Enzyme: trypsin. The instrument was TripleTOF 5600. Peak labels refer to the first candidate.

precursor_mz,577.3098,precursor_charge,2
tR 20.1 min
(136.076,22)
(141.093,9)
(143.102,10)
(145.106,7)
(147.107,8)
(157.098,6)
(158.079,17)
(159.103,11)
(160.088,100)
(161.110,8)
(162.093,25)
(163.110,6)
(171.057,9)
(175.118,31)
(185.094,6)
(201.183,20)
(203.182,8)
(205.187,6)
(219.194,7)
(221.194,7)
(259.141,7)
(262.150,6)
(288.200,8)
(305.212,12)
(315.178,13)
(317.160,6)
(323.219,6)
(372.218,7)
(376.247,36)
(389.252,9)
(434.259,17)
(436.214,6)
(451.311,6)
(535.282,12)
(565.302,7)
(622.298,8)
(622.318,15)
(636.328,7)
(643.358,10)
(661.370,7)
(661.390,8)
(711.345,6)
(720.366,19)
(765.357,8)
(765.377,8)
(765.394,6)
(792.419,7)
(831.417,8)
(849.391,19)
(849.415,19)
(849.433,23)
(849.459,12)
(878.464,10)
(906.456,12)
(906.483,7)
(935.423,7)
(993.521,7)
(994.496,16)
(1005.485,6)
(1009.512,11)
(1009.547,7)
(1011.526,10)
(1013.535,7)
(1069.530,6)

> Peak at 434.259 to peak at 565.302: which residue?
For a gap of 131.043, the match is methionine (M), with residue mass 131.040.

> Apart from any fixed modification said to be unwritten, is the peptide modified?
Yes - an iTRAQ 8-plex tag on the N-terminus.

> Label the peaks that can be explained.
175.118 [y1]; 259.141 [y2-17]; 305.212 [whole tag]; 372.218 [y3-17]; 389.252 [y3]; 434.259 [b1]; 565.302 [b2]; 636.328 [b3]; 720.366 [y6]; 765.377 [b4]; 878.464 [b5]

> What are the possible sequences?
  [iTRAQ8plex]-EMAELTR: 0.99

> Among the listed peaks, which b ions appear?
b1, b2, b3, b4 and b5.

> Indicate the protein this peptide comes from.
Spectrin beta chain, non-erythrocytic 1 (Sptbn1, Q62261), residues 833 to 839; it is shared, with other genes numbering 1.

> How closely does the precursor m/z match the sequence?
That is an error of -5.6 ppm, since the calculated m/z is 577.3131.